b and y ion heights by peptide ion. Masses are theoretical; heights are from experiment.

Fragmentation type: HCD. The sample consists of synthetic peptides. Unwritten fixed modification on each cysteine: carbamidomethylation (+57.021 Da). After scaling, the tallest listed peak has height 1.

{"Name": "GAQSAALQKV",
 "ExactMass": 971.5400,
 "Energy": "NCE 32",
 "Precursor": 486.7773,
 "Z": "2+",
 "peak_mz": [716.43,246.18,129.07,558.36,629.40,487.32,374.24,257.12,844.49,344.16,315.20,599.31,118.09,486.23,415.19,422.75],
 "rel_int": [1.00,0.86,0.58,0.47,0.38,0.35,0.33,0.29,0.13,0.11,0.08,0.08,0.07,0.06,0.06,0.03],
 "assignment": ["y7","y2","b2","y5","y6","y4","y3","b3","y8","b4","y6++","b7","y1","b6","b5","y8++"]}

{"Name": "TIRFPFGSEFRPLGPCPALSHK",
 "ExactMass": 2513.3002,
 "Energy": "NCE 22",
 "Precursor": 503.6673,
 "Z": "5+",
 "peak_mz": [584.97,652.38,308.18,535.96,326.69,484.29,381.72,803.43,518.31,565.96,633.99,536.95,455.23,555.32,493.93,371.20,215.14,740.40,804.92,410.23,568.31,453.75,483.74,762.43,666.34,669.85,259.66,819.45,774.92,588.81,666.86,812.41,147.11,446.90,621.65,848.44,284.17,516.95],
 "rel_int": [1.00,0.87,0.45,0.42,0.40,0.31,0.31,0.28,0.26,0.20,0.16,0.14,0.12,0.12,0.12,0.11,0.10,0.10,0.10,0.09,0.08,0.08,0.07,0.07,0.06,0.06,0.06,0.05,0.05,0.05,0.04,0.03,0.03,0.03,0.03,0.03,0.02,0.02],
 "assignment": ["y16+++","y6","b5++","b14+++","y6++","y4","b6++","b14++","b4","y15+++","y17+++","y14+++","y8++","y5","y13+++","y3","b2","y13++","y14++","b7++","b15+++","b8++","y9++","b6","y18+++","b11++","b4++","b7","b13++","y11++","y12++","y7","y1","b11+++","b16+++","y15++","y2","b13+++"]}

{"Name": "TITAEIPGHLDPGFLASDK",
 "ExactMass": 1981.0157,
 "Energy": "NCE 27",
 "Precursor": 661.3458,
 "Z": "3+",
 "peak_mz": [884.45,677.34,215.14,834.44,833.93,733.89,798.41,1353.68,316.19,949.46,387.22,600.31,349.17,1062.55,420.21,147.11,516.27,262.14,417.72,1256.63,628.82,1199.61,737.38,680.36,725.37,940.99,817.43],
 "rel_int": [1.00,0.71,0.48,0.43,0.19,0.19,0.14,0.14,0.09,0.06,0.06,0.05,0.04,0.04,0.04,0.02,0.02,0.02,0.02,0.01,0.01,0.01,0.01,0.01,0.01,0.01,0.01],
 "assignment": ["y17++","y13++","b2","y8","y16++","y14++","y15++","y13","b3","y9","b4","y11++","y3","y10","y4","y1","b5","y2","y8++","y12","y12++","y11","y7","y6","b14++","y18++","b16++"]}

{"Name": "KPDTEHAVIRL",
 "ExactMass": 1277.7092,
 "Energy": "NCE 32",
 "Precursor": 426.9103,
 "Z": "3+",
 "peak_mz": [575.81,571.39,500.36,708.45,527.29,354.73,469.77,401.29,571.27,354.67,938.54,1053.57,837.49,288.20,390.19,132.10,419.25,226.15,708.33,341.18,442.23,286.14],
 "rel_int": [1.00,0.73,0.39,0.37,0.26,0.24,0.18,0.18,0.16,0.15,0.15,0.13,0.11,0.10,0.04,0.04,0.03,0.03,0.03,0.02,0.02,0.01],
 "assignment": ["y10++","y5","y4","y6","y9++","y6++","y8++","y3","b5","b6++","y8","y9","y7","y2","b7++","y1","y7++","b2","b6","b3","b4","b5++"]}

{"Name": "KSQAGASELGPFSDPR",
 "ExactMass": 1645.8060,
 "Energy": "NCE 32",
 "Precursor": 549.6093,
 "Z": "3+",
 "peak_mz": [272.17,759.36,718.35,775.37,621.30,929.47,359.68,543.29,474.23,872.45,175.12,630.32,388.19,888.46,472.25,344.19,387.20,415.23,380.19,315.66,688.33,465.24,216.13,630.81,587.30,513.76,436.73,444.73,1017.50],
 "rel_int": [1.00,0.24,0.16,0.15,0.08,0.06,0.06,0.06,0.05,0.04,0.04,0.04,0.03,0.02,0.01,0.01,0.01,0.01,0.01,0.01,0.01,0.01,0.01,0.01,0.01,0.01,0.01,0.01,0.01],
 "assignment": ["y2","b8","y6","y7","y5","b10","y6++","b6","y4","b9","y1","b7","y7++","y8","b5","b3","y3","b4","b8++","b7++","b14++","b10++","b2","b13++","b12++","b11++","b9++","y8++","y9"]}

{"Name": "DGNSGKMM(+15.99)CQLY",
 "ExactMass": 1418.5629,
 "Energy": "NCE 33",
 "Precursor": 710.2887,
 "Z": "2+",
 "peak_mz": [182.08,295.17,287.10,173.06,374.13,499.18,837.32,690.29,419.17,1125.41,997.35,559.25,431.15,619.75,563.21],
 "rel_int": [1.00,0.63,0.54,0.46,0.45,0.36,0.36,0.29,0.25,0.17,0.13,0.11,0.08,0.06,0.05],
 "assignment": ["y1","y2","b3","b2","b4","b9++","b8","b7","b8++","b10","b9","b6","b5","b11++","b10++"]}

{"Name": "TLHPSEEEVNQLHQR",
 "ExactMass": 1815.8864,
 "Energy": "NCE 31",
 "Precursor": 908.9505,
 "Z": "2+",
 "peak_mz": [1465.70,352.20,801.88,733.36,1368.65,1023.53,1281.62,795.42,1152.58,440.24,303.18,894.49,175.12,684.83,858.43,553.32],
 "rel_int": [1.00,0.50,0.27,0.19,0.13,0.06,0.05,0.05,0.04,0.03,0.03,0.03,0.02,0.02,0.02,0.02],
 "assignment": ["y12","b3","y13++","y12++","y11","y8","y10","y6","y9","y3","y2","y7","y1","y11++","y14++","y4"]}

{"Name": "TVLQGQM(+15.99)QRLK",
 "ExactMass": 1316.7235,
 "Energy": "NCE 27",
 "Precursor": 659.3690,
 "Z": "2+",
 "peak_mz": [559.31,201.12,876.47,1004.53,1117.61,502.77,314.21,691.39,147.11,442.27,819.45,1171.63,608.85,529.77,544.36,260.20,416.30,1058.54,586.32,499.29,774.38,438.74],
 "rel_int": [1.00,0.44,0.43,0.26,0.26,0.25,0.15,0.08,0.08,0.07,0.06,0.06,0.06,0.06,0.05,0.05,0.05,0.04,0.03,0.02,0.01,0.01],
 "assignment": ["y9++","b2","y7","y8","y9","y8++","b3","y5","y1","b4","y6","b10","y10++","b9++","y4","y2","y3","b9","b10++","b5","b7","y7++"]}

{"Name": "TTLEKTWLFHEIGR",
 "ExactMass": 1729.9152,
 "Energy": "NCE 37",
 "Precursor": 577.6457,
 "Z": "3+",
 "peak_mz": [758.39,611.33,474.27,871.48,1057.56,306.17,345.22,1158.61,203.10,643.85,708.38,579.81,436.24,232.14,379.70,175.12,529.28,674.37,764.92],
 "rel_int": [1.00,0.99,0.77,0.62,0.55,0.52,0.44,0.43,0.32,0.30,0.22,0.22,0.16,0.16,0.12,0.11,0.11,0.05,0.05],
 "assignment": ["y6","y5","y4","y7","y8","y5++","y3","y9","b2","y10++","y11++","y9++","y7++","y2","y6++","y1","y8++","b6","y12++"]}

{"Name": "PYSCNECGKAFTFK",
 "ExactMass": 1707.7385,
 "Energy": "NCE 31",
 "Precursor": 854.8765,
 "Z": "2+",
 "peak_mz": [724.82,1448.63,261.12,294.18,806.35,395.23,958.48,613.33,348.16,542.30,1201.57,798.45,147.11,1361.60,681.30,1087.52,751.27,1314.52,1167.46,1096.42,508.19,1611.69,622.23,1415.57,911.30,741.43,601.29,781.82,584.23,968.32,657.77,1562.64,708.29],
 "rel_int": [1.00,0.65,0.63,0.58,0.56,0.51,0.43,0.39,0.37,0.32,0.31,0.28,0.28,0.25,0.23,0.22,0.22,0.17,0.14,0.13,0.12,0.12,0.11,0.09,0.08,0.07,0.07,0.06,0.05,0.05,0.04,0.03,0.02],
 "assignment": ["y12++","y12","b2","y2","y13++","y3","y8","y5","b3","y4","y10","y7","y1","y11","y11++","y9","b6","b11","b10","b9","b4","y13","b5","b12","b7","y6","y10++","b13++","b10++","b8","b11++","b13","b12++"]}

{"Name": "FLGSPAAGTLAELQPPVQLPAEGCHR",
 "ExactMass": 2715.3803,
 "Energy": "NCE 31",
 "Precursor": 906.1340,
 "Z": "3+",
 "peak_mz": [680.84,826.36,1360.68,261.16,318.18,529.23,1263.63,939.45,413.68,405.21,175.12,1067.51,1115.57,632.32,1356.72,644.34,1228.66,915.49,1488.74,986.53,802.41,658.27,1166.57,573.30,729.31,470.23,1601.82,701.36,312.18,901.45,534.26,502.27],
 "rel_int": [1.00,0.51,0.42,0.28,0.13,0.11,0.11,0.10,0.10,0.10,0.09,0.08,0.06,0.04,0.04,0.03,0.03,0.03,0.03,0.03,0.03,0.03,0.03,0.03,0.02,0.02,0.02,0.02,0.01,0.01,0.01,0.01],
 "assignment": ["y12++","y7","y12","b2","b3","y4","y11","y8","y7++","b4","y1","y9","b12","y11++","b14","b7","b13","b10","y13","b11","b9","y5","y10","b6","y6","y8++","y14","b8","y2","y16++","y9++","b5"]}

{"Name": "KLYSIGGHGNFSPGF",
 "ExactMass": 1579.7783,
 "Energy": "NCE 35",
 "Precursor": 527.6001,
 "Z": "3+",
 "peak_mz": [320.16,166.09,514.27,587.80,631.32,223.11,242.19,457.25,492.28,405.25,605.37,428.74,708.36,856.47,407.19,1027.53,719.41,679.85,913.49,662.39,1261.63],
 "rel_int": [1.00,0.75,0.51,0.24,0.23,0.15,0.11,0.09,0.07,0.07,0.06,0.05,0.04,0.03,0.02,0.02,0.02,0.01,0.01,0.01,0.01],
 "assignment": ["y3","y1","b10++","b11++","b12++","y2","b2","b9++","b4","b3","b5","b8++","b14++","b8","y4","b10","b7","b13++","b9","b6","b12"]}

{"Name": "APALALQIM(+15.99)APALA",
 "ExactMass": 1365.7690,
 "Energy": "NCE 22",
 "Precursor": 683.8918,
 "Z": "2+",
 "peak_mz": [1164.64,996.55,371.23,203.14,925.52,442.27,665.40,778.48,169.10,240.13,353.22,537.34,424.26,1093.61,589.30,702.39,830.44,943.53,274.18,1014.57],
 "rel_int": [1.00,0.99,0.70,0.38,0.34,0.22,0.21,0.20,0.17,0.16,0.15,0.14,0.12,0.09,0.09,0.08,0.07,0.04,0.03,0.02],
 "assignment": ["b12","b10","y4","y2","b9","y5","b7","b8","b2","b3","b4","b6","b5","b11","y6","y7","y8","y9","y3","y10"]}